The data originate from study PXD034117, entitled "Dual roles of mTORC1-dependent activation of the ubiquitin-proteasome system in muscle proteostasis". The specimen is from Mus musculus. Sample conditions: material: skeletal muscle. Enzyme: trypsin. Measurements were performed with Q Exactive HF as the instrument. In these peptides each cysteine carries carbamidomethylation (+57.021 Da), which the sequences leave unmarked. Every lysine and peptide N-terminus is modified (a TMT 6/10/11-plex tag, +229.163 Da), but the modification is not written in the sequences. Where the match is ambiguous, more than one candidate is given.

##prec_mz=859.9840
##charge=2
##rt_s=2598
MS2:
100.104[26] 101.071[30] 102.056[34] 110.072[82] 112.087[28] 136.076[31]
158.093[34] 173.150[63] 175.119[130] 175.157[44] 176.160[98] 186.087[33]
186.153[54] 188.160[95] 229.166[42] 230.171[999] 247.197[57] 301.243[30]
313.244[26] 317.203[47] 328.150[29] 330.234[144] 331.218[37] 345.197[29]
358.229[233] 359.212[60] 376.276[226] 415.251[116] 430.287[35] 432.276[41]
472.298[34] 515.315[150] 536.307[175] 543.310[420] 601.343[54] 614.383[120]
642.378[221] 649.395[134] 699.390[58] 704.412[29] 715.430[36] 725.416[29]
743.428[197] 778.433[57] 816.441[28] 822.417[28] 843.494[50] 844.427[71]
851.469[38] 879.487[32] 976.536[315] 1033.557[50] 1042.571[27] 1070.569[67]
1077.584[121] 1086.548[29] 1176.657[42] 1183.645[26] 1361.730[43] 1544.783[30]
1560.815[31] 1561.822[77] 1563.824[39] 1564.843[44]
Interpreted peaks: 376.276: y1 +K; 536.307: y2 +C; 649.395: y3 +L; 778.433: y4 +E; 879.487: y5 +T; 976.536: y6 +P; 1077.584: y7 +T; 1176.657: y8 +V; 1361.730: y10 +GQ; 358.229: b1 +Q; 415.251: b2 +G; 543.310: b3 +Q; 642.378: b4 +V; 743.428: b5 +T; 1070.569: b8 +PTE; 1183.645: b9 +L; 725.416: b5-18; 330.234: a1; 515.315: a3; 614.383: a4; 715.430: a5; 1042.571: a8; 851.469: prec-17^2+; 158.093: int GQ-28; 186.087: int GQ; 328.150: int PTE; 101.071: immonium Q; 102.056: immonium E; 230.171: tag ion
Rank 1: QGQVTPTELCK
Probability: 0.99
Calculated monoisotopic mass: 1717.9439 Da | Intensity explained: 71% | Bonds covered: 10 of 10 | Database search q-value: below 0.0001 | Species: Mus musculus